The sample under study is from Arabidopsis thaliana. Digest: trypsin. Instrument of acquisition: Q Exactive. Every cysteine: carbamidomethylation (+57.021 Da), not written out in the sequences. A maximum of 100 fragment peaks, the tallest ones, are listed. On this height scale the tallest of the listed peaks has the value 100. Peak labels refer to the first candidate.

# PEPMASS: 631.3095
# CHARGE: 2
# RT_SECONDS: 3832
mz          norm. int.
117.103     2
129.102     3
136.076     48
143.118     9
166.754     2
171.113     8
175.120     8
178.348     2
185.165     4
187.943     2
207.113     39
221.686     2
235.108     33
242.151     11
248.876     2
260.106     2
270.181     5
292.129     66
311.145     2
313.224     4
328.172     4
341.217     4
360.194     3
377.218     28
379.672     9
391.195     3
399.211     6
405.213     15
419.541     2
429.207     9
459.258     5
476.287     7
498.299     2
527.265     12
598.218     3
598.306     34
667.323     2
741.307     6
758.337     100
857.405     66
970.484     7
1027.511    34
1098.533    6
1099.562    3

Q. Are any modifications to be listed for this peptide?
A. Yes, namely oxidation on H10.

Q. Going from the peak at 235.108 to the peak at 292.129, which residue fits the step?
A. It works out to 57.021, which fits glycine (G) (residue mass 57.021).

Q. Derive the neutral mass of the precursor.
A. Result 1260.604 Da; calc: (m/z − 1.00728) × 2.

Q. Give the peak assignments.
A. 758.337 is y6, 292.129 is b3, 857.405 is y7, 136.076 is imm. Y, 207.113 is a2, 1027.511 is y9, 598.306 is y5, 235.108 is b2, 377.218 is a4, 405.213 is b4, 527.265 is y4, 242.151 is AGL internal, 429.207 is y7^2+, 143.118 is GL-CO internal, 379.672 is y6^2+, 175.120 is y1, 171.113 is GL internal, 970.484 is y8, 399.211 is y3, 741.307 is y6-NH3, 270.181 is GLV internal, 341.217 is AGLV internal, 328.172 is y2, 260.106 is VC internal, 311.145 is y2-NH3

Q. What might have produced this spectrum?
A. YAGLVCAQAH[Oxidation]R
Assignment confidence: 0.90
Alternatives: none

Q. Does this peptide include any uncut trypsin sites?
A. Count: 0.

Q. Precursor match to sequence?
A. Theoretical m/z = 631.3089, thus error = +0.9 ppm.

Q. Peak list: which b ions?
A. b2, b3 and b4.

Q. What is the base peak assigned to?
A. m/z 758.337 represents y6, namely the last 6 residues (CAQAHR), charge 1+.